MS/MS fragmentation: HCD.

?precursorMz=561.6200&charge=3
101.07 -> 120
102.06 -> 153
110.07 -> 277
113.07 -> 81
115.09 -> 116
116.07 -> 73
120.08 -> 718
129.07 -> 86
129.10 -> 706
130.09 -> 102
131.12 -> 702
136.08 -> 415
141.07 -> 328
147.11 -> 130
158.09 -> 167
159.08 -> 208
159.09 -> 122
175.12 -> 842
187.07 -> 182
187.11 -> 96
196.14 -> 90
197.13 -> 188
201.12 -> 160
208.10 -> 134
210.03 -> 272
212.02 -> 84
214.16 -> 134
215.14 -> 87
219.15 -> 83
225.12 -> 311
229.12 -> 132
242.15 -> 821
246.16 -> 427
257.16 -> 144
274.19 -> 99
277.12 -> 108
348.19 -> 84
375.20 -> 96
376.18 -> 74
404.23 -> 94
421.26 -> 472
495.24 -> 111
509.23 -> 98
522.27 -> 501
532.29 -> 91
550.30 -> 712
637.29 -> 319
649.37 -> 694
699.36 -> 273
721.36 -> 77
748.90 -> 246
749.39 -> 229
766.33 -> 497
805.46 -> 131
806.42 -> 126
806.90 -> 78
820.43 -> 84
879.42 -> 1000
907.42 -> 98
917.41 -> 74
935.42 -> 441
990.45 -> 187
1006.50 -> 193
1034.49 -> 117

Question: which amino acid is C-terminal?
R (arginine).

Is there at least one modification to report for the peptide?
Nope.

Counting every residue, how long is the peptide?
The peptide has 15 residues.

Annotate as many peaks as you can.
175.12: y1 +R, 274.19: y2 +V, 421.26: y3 +F, 550.30: y4 +E, 649.37: y5 +V, 805.46: y7 +GV, 699.36: y12++, 748.90: y13++ +V, 806.42: y14++ +D, 187.07: b2 +AD, 935.42: b9, 1034.49: b10 +V, 158.09: y1-NH3, 257.16: y2-NH3, 404.23: y3-NH3, 532.29: y4-H2O, 917.41: b9-H2O, 509.23: b10-NH3++, 159.08: a2, 1006.50: a10, 376.18: internal-VEF, 102.06: Imm-E, 120.08: Imm-F, 136.08: Imm-Y

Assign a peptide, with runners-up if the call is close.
{"ADVYRDGTGVVEFVR": 0.99}

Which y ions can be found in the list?
y1, y2, y3, y4, y5, y7, y12, y13 and y14.